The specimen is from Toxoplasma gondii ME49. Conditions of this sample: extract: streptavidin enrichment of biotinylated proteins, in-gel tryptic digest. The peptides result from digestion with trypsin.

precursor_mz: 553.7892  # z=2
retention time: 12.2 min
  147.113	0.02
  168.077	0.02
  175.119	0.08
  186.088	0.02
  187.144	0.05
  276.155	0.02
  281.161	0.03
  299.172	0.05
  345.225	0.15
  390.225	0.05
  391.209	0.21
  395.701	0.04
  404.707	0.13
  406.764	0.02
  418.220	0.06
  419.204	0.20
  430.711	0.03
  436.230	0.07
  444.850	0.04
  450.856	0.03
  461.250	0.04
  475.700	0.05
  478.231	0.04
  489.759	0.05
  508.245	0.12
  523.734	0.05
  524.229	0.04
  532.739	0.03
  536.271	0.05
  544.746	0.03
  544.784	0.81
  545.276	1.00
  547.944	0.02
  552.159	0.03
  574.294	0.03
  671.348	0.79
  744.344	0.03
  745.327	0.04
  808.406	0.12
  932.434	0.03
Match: QGLHPNDVAR
Conf.: confident
Could also be: none in contention
Modifications: none
Formula: C46H75N17O15
Precursor error: +0.9 ppm
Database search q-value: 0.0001
From protein: CCT-theta (TGME49_287500, S8F8T7)
Taxon: Toxoplasma gondii
Neutral mass: 1105.564 Da
Order not fixed by the main ion series: N6-D7, V8-A9
Identified fragments:
  147.113	0.02 ?
  168.077	0.02 b2-H2O
  175.119	0.08 y1
  186.088	0.02 b2
  187.144	0.05 ?
  276.155	0.02 ?
  281.161	0.03 b3-H2O
  299.172	0.05 b3
  345.225	0.15 y3
  390.225	0.05 ?
  391.209	0.21 ?
  395.701	0.04 y7-H2O++
  404.707	0.13 y7++
  406.764	0.02 ?
  418.220	0.06 b4-H2O
  419.204	0.20 b4-NH3
  430.711	0.03 ?
  436.230	0.07 b4
  444.850	0.04 ?
  450.856	0.03 ?
  461.250	0.04 y8++
  475.700	0.05 ?
  478.231	0.04 ?
  489.759	0.05 y9++
  508.245	0.12 ?
  523.734	0.05 ?
  524.229	0.04 ?
  532.739	0.03 ?
  536.271	0.05 ?
  544.746	0.03 ?
  544.784	0.81 p-H2O++
  545.276	1.00 p-NH3++
  547.944	0.02 ?
  552.159	0.03 ?
  574.294	0.03 y5
  671.348	0.79 y6
  744.344	0.03 b7-H2O
  745.327	0.04 b7-NH3
  808.406	0.12 y7
  932.434	0.03 ?